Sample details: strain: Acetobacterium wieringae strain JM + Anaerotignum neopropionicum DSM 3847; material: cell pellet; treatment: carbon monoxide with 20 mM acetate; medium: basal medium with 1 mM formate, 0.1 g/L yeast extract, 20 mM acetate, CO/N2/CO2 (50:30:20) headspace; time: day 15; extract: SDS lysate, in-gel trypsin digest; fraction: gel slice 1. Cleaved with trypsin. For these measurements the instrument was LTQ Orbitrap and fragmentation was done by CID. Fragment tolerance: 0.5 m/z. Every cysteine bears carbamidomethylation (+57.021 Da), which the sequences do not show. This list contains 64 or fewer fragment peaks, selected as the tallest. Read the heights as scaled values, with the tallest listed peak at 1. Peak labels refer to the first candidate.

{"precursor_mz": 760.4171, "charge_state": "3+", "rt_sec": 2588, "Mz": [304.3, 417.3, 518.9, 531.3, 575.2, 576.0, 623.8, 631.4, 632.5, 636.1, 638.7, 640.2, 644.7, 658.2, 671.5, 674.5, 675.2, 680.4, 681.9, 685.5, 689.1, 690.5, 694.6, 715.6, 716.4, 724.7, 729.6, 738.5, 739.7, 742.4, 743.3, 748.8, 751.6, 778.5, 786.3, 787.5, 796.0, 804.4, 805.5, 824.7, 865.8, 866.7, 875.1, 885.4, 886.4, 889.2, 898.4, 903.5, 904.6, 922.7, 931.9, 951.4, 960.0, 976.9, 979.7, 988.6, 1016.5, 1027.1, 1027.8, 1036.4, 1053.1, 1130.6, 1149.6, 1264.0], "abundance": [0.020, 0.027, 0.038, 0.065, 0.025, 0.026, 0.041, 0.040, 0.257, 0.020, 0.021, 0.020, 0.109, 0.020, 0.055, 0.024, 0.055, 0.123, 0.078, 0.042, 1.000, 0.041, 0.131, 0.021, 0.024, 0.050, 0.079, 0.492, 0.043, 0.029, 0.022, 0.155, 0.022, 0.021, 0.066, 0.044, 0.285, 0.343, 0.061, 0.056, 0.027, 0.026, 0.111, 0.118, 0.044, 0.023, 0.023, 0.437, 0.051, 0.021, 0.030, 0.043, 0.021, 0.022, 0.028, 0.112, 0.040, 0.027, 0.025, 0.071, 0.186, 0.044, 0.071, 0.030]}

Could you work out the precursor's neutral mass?
Evaluating 3 × (m/z − 1.00728) gives 2278.229 Da.

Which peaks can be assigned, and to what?
y2 = 304.3 | y3 = 417.3 | y4 = 531.3 | y7 = 804.4 | y8 = 903.5 | y9 = 1016.5 | y10 = 1130.6 | y16(2+) = 898.4 | y18(2+) = 1027.1 | b9 = 1036.4 | b10 = 1149.6 | b13(2+) = 738.5 | b14(2+) = 796.0 | b16(2+) = 875.1 | b18(2+) = 988.6 | b19(2+) = 1053.1 | y8-18 = 885.4 | y5 or b11(2+) = 632.5 | b12(2+) or y6 = 689.1 | y7 iso1 = 805.5 | y8 iso1 = 904.6

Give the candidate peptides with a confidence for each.
LIQERPDAILNIVDGTNLER (99%)

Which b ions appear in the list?
b9, b10, b13, b14, b16, b18 and b19.

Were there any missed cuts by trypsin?
None present.